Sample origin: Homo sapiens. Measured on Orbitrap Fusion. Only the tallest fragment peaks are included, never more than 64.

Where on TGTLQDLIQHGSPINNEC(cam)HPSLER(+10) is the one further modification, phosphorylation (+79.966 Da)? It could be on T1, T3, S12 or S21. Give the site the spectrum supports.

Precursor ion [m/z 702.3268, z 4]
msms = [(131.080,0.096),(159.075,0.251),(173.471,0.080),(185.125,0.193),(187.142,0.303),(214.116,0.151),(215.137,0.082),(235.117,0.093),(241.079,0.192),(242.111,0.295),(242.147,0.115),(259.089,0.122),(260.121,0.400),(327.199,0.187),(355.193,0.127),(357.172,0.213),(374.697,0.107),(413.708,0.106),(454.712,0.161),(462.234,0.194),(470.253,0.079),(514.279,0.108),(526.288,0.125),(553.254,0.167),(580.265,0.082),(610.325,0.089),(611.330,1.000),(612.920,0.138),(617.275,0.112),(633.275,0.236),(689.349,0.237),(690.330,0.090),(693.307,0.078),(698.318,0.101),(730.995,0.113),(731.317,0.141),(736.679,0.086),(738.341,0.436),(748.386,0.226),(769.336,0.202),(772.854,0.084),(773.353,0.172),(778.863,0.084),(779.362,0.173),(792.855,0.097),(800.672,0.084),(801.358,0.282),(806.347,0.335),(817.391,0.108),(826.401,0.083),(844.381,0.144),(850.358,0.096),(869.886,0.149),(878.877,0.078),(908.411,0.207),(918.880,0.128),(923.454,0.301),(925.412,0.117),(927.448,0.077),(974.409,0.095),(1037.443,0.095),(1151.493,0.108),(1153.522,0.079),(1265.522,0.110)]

It sits on S12: TGTLQDLIQHGS(ph)PINNEC(cam)HPSLER(+10). S12 fits b3 at 260.121, y15+++ at 612.920 and y19+++ at 769.336; the alternative, T3, fails to. What is seen for y5 at 611.330, y10++ at 633.275 and y6 at 748.386 fits S12 and does not fit S21. Modification at S12 explains b2 at 159.075, b3 at 260.121 and y19+++ at 769.336; modification at T1 does not.

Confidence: 99%
Assignments: 131.080 a2; 159.075 b2; 185.125 y1; 187.142 int. TL-CO; 215.137 int. TL; 235.117 int. HP; 242.111 b3-H2O; 242.147 int. LQ; 260.121 b3; 355.193 b4-H2O; 357.172 int. LQD; 374.697 y6++; 454.712 y7++; 470.253 int. LQDL; 514.279 y4; 611.330 y5; 612.920 y15+++; 633.275 y10++; 693.307 y17+++; 730.995 y18+++; 731.317 y18+++ isotope; 738.341 y12++; 748.386 y6; 769.336 y19+++; 772.854 y13-H3PO4++; 801.358 y14-H3PO4++; 850.358 y14++; 869.886 y15-H3PO4++; 908.411 y7; 918.880 y15++; 1151.493 y9